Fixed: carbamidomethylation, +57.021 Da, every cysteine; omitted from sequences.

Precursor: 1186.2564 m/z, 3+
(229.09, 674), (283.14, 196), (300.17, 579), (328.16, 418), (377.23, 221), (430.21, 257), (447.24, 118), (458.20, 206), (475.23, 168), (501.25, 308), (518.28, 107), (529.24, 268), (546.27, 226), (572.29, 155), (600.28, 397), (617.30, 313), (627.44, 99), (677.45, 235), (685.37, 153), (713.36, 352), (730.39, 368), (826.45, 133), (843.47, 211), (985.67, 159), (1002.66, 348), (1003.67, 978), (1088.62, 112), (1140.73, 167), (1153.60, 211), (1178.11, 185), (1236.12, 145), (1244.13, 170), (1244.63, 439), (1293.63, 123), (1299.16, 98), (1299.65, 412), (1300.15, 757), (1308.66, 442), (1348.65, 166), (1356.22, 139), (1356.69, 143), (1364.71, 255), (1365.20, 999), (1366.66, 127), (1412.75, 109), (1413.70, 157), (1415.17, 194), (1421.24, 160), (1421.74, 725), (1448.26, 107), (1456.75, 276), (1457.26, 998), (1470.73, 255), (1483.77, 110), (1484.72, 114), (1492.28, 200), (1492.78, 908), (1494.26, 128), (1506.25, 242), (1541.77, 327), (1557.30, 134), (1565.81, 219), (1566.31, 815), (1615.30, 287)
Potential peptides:
1) GGNVFAALIQDQS[+79.9663]EEEEEEEK[+4.0251]HPPK[+4.0251]PAK[+4.0251]PEK[+4.0251] 90%
Monoisotopic mass: 3555.7462 Da
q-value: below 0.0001
From protein: ATP-binding cassette sub-family F member 1 (ABCF1, Q8NE71)
Protein positions: 128-158
Protein's organism: Homo sapiens
Residues the ladder does not order: G1-N3, D11-K21, P23-K25, P26-K28, P29-K31
Ion assignments:
m/z 377.23: y3
m/z 677.45: y6
m/z 1003.67: y9
m/z 1140.73: y10
m/z 1293.63: y21 2+
m/z 1470.73: y24 2+
m/z 1506.25: y25 2+
m/z 1541.77: y26 2+
m/z 1615.30: y27 2+
m/z 229.09: b3
m/z 328.16: b4
m/z 475.23: b5
m/z 546.27: b6
m/z 617.30: b7
m/z 730.39: b8
m/z 843.47: b9
m/z 985.67: y9-H2O
m/z 1244.63: y21-H3PO4 2+
m/z 1308.66: y22-H3PO4 2+
m/z 1348.65: y22-H2O 2+
m/z 1365.20: y23-H3PO4 2+
m/z 1421.74: y24-H3PO4 2+
m/z 1457.26: y25-H3PO4 2+
m/z 1492.78: y26-H3PO4 2+
m/z 1566.31: y27-H3PO4 2+
m/z 458.20: b5-NH3
m/z 529.24: b6-NH3
m/z 600.28: b7-NH3
m/z 713.36: b8-NH3
m/z 826.45: b9-NH3
m/z 300.17: a4
m/z 518.28: a6
m/z 1153.60: p-H3PO4 3+
m/z 627.44: PPK[+4.0251]PAK[+4.0251] internal

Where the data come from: Biological source: Homo sapiens. Recorded for this sample: strain: Jurkat (CD22BBz CAR clone) co-incubated with NALM6; material: cells; time: 15 min co-incubation; extract: phosphopeptides (TiO2 and Fe-NTA enrichment); fraction: high pH fraction 5. Digestion was done with trypsin. Acquired on Q Exactive HF-X with HCD.